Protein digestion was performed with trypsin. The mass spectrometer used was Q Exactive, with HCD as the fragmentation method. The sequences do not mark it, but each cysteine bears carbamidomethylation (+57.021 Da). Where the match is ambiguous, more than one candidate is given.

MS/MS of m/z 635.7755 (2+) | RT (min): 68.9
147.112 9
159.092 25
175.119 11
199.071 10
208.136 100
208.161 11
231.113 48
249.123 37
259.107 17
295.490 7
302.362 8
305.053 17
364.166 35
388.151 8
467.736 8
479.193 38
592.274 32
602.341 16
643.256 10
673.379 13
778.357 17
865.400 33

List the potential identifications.
EFESWIDGCK (very strong, 99%)

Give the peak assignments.
y4 at 479.193 | a2 at 249.123 | y3 at 364.166 | y7 at 865.400 | y5 at 592.274 | W immonium at 159.092 | b2-H2O at 259.107 | y6 at 778.357 | y1 at 147.112 | b3-H2O at 388.151

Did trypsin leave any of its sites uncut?
None were missed.

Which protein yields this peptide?
Protein kinase C-binding protein NELL2 (NELL2, Q99435, Homo sapiens), residues 283 to 292.

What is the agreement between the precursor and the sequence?
Calculated m/z: 635.7741; error: +2.2 ppm.

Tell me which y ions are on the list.
y1, y3, y4, y5, y6 and y7.